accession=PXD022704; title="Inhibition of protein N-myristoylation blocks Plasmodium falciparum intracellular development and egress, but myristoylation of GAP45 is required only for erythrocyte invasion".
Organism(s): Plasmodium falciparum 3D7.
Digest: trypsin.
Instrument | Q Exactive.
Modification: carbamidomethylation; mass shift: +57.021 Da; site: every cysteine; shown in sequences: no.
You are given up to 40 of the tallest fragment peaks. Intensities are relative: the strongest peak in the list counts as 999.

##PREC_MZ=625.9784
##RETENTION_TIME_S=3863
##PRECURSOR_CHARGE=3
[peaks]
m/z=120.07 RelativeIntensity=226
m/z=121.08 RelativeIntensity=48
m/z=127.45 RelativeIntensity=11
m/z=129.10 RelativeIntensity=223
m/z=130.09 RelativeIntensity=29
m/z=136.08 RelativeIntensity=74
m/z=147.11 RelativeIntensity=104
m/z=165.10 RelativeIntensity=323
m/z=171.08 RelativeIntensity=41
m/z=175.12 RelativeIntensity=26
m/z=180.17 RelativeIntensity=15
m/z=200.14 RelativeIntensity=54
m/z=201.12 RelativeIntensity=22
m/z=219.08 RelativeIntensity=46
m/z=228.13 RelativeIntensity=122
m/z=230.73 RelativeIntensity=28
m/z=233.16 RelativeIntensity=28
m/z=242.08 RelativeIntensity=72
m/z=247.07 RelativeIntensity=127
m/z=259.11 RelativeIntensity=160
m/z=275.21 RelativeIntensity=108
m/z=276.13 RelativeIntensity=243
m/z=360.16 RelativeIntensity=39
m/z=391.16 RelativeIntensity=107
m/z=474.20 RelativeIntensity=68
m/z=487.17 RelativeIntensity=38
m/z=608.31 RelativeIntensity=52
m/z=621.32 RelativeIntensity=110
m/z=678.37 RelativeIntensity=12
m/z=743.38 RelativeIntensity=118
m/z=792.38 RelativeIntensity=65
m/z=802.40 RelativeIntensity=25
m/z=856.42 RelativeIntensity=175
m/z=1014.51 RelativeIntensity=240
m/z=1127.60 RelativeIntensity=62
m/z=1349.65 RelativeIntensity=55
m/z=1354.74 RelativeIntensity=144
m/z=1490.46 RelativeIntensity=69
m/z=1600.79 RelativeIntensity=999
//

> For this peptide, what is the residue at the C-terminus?
K (lysine).

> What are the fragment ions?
{"y1 +K": 147.11, "y2 +K": 275.21, "y8": 1014.51, "y9 +I": 1127.60, "y10^2 +N": 621.32, "y11 +L": 1354.74, "y12^2 +M": 743.38, "y13 +D": 1600.79, "b2 +FQ": 276.13, "b3 +D": 391.16, "y1-H2O": 129.10, "y1-NH3": 130.09, "y13-NH3^2": 792.38, "b2-NH3": 259.11, "int(LN-CO)": 200.14, "int(IS)": 201.12, "int(DM-CO)": 219.08, "int(LN)": 228.13, "int(DM)": 247.07, "int(DML)": 360.16, "int(DMLN)": 474.20}

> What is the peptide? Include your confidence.
FQDMLNISQHQCVKK (99%)

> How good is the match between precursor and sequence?
+0.1 ppm, based on a calculated m/z of 625.9783.

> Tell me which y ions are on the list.
y1, y2, y8, y9, y10, y11, y12 and y13.

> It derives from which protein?
Merozoite surface protein 1 (MSP1, Q8I0U8), residues 1602 to 1616.

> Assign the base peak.
m/z: 1600.79 | Ion: y13 | Description: the last 13 residues (DMLNISQHQCVKK), charge 1+